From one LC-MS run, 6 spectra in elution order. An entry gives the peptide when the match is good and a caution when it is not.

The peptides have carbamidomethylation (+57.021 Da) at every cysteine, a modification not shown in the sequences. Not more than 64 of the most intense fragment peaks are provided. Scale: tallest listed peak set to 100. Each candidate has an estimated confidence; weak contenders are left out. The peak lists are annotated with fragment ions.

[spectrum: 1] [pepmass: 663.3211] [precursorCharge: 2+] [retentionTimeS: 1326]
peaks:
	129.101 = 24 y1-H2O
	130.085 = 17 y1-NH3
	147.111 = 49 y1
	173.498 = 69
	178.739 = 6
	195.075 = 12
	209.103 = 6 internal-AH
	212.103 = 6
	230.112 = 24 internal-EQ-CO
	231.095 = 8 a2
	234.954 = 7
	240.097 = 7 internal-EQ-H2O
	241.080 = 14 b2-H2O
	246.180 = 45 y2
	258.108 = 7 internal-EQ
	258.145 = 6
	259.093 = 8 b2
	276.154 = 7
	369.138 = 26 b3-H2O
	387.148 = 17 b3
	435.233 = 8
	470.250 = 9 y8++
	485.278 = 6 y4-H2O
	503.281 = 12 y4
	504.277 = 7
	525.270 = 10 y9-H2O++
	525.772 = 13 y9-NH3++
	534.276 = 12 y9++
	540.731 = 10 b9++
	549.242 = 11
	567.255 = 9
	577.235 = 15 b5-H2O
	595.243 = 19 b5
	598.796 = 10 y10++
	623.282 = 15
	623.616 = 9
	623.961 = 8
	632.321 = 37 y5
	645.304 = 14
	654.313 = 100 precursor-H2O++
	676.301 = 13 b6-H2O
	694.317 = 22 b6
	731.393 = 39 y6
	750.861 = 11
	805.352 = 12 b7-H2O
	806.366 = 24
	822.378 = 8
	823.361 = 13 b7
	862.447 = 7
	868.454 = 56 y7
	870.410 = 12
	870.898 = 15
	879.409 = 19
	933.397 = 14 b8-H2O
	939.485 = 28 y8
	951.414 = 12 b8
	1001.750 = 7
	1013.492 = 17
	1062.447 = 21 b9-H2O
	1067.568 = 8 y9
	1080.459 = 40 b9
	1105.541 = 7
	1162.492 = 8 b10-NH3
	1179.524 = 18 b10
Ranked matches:
1. EEQAHVEQEVK [confident, 99%]
Calculated monoisotopic mass: 1324.6259 Da
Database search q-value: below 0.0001
Protein's organism: Mus musculus

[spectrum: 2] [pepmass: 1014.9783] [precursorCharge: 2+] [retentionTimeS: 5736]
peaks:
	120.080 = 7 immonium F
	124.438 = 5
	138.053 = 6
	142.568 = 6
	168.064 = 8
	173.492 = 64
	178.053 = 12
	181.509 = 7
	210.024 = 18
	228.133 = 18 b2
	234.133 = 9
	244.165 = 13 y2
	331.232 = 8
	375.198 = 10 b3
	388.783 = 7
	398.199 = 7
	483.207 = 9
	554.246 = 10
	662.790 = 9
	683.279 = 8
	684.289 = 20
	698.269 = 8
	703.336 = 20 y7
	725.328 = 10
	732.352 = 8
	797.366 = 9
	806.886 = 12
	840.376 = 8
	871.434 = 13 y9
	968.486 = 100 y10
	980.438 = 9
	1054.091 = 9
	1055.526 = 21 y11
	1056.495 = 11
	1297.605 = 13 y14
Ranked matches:
1. NLFDNQGNASPPAGPSSMPK [probable, 90%]
Calculated monoisotopic mass: 2027.9371 Da
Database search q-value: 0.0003
Protein's organism: Mus musculus

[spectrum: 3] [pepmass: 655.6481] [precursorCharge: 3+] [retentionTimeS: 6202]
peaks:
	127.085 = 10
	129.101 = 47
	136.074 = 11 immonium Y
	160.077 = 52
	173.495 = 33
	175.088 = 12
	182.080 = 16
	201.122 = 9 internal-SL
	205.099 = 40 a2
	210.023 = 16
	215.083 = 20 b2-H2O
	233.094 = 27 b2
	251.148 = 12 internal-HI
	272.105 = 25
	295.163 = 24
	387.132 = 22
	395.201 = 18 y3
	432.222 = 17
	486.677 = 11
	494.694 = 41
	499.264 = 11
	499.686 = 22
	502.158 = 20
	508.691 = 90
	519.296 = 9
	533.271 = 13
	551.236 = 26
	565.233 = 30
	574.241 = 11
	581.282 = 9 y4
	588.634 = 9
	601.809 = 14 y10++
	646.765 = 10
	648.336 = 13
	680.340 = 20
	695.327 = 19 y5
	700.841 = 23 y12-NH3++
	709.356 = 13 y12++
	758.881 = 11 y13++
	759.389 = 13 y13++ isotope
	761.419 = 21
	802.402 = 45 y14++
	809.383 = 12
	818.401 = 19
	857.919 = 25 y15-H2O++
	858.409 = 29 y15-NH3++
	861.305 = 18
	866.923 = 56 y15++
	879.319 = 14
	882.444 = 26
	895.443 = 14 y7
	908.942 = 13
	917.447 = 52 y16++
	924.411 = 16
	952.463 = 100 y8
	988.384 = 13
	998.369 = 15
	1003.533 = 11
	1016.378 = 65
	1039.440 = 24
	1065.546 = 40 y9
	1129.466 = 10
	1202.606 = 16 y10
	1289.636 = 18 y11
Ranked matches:
1. MTESVQSHIGSLNWGYR [confident, 99%]
Calculated monoisotopic mass: 1963.9210 Da
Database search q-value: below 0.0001
Protein's organism: Mus musculus

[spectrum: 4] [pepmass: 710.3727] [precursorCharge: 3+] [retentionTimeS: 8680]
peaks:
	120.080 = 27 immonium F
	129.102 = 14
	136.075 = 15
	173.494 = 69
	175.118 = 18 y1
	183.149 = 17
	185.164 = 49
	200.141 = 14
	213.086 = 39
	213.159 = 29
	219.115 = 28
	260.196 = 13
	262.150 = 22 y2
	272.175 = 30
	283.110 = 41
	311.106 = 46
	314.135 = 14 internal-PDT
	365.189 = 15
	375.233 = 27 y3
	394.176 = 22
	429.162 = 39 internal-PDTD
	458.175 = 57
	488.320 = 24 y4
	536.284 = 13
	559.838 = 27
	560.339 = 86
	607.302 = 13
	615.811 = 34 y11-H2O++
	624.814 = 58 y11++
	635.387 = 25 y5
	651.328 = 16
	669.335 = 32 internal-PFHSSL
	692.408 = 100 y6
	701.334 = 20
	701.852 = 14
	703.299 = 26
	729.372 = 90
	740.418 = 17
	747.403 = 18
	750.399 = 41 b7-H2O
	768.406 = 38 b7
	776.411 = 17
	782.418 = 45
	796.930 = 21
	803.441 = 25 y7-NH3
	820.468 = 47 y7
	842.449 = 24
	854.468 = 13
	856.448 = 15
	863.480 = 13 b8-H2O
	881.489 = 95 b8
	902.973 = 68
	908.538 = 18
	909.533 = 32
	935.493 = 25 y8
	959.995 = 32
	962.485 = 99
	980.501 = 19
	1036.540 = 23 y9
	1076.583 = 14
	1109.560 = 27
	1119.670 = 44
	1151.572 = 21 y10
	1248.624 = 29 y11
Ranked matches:
1. VPFHSSLLPDTDQGFLLSR [confident, 99%]
Calculated monoisotopic mass: 2128.0953 Da
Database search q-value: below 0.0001
Protein's organism: Mus musculus

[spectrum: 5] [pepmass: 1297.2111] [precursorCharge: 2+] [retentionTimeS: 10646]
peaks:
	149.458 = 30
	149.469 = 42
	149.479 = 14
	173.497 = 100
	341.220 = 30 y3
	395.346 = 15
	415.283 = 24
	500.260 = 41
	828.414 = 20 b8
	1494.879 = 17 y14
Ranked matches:
1. LLTEDGAQLSAPVVLSVLYAPDPPK [possible, 60%]
2. something else [possible, 40%]

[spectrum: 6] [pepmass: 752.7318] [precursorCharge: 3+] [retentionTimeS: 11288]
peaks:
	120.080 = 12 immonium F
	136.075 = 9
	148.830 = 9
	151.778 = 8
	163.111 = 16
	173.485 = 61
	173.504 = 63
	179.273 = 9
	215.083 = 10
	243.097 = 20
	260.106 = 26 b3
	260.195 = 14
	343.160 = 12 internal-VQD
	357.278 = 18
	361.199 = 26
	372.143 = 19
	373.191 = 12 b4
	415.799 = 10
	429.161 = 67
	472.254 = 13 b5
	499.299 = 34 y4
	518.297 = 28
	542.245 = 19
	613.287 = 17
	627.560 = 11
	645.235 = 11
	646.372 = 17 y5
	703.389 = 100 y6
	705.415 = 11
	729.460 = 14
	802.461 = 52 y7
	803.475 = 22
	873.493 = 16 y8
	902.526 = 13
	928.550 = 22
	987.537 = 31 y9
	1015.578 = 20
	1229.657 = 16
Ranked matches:
1. GAMLVQDVAGDVLNAVGFPLNR [probable, 90%]
Calculated monoisotopic mass: 2255.1732 Da
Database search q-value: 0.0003
Protein's organism: Mus musculus

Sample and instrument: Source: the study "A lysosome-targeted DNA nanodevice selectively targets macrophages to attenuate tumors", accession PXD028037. Sample: Mus musculus. For digestion, trypsin was used. The instrument was Orbitrap Fusion Lumos, and the fragmentation method was HCD.